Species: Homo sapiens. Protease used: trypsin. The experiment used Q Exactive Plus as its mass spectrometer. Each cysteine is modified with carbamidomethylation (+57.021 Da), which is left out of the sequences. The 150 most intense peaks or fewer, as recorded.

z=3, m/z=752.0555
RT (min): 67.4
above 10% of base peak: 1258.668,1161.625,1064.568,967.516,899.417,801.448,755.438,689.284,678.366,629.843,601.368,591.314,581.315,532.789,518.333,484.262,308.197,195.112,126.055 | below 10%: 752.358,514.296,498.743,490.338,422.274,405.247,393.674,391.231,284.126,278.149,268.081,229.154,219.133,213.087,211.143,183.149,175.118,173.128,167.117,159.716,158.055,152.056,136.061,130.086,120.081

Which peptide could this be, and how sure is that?
- AET[+79.9663]PPLPIPPPPPDIQPLER [99%]

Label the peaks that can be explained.
mz,ion
175.118,y1
514.296,y4
755.438,y6
967.516,y8
484.262,y8++
1064.568,y9
532.789,y9++
1161.625,y10
581.315,y10++
1258.668,y11
629.843,y11++
678.366,y12++
689.284,b6
899.417,b8
284.126,b3-H3PO4
591.314,b6-H3PO4
801.448,b8-H3PO4
167.117,PP-CO internal
183.149,PL-CO internal
195.112,PP internal
211.143,PL internal
213.087,PD internal
308.197,PPL internal
405.247,PPLP internal
518.333,PPLPI internal

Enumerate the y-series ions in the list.
y1, y4, y6, y8, y9, y10, y11 and y12.